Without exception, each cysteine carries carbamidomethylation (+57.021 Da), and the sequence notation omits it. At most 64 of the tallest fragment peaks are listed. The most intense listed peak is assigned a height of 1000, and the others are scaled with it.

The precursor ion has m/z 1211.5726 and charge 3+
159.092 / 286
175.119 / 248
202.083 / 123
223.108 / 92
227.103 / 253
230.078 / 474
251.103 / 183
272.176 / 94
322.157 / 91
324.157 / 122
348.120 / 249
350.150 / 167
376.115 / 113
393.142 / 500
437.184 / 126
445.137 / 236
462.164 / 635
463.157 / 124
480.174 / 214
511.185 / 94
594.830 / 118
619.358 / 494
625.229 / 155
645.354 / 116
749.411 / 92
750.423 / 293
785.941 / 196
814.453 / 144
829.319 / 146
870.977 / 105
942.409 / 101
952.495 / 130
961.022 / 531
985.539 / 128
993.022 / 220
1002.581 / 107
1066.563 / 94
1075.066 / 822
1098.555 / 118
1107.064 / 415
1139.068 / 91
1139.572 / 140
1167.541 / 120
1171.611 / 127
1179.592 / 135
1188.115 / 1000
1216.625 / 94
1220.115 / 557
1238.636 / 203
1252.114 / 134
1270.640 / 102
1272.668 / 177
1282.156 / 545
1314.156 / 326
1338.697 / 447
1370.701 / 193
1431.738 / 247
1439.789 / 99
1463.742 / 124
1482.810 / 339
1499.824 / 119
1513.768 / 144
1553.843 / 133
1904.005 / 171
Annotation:
mz,ion
462.16,b4-18
1220.12,y22-64^2+
393.14,b3
619.36,y5
230.08,b2
1107.06,y20-64^2+
1482.81,y13-17
750.42,y13^2+
159.09,W immonium
175.12,y1
480.17,b4
785.94,y14^2+
1272.67,y11-17
625.23,b5-18
829.32,b6
1139.57,y20^2+ isotope
1252.11,y22^2+
1553.84,y14-17
437.18,internal SYW
202.08,a2
324.16,internal PEP
594.83,y10^2+
645.35,y11^2+
376.12,b3-17
1002.58,y8
942.41,b7
1139.07,y20^2+
Proposed sequence: NDYSYWLSTPEPM(+15.99)PM(+15.99)SMAPITGENIRPFISR
Certainty: 0.55
Other possibilities: NDYSYWLSTPEPM(+15.99)PMSM(+15.99)APITGENIRPFISR (confidence 0.20); NDYSYWLSTPEPMPM(+15.99)SM(+15.99)APITGENIRPFISR (confidence 0.15)
Localization is not certain.
Precursor neutral mass: 3631.696 Da

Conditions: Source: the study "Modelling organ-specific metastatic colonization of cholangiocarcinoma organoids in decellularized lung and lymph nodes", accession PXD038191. Derived from Homo sapiens. The proteins had been digested by trypsin. MS/MS on Orbitrap Fusion Lumos, fragmentation by HCD.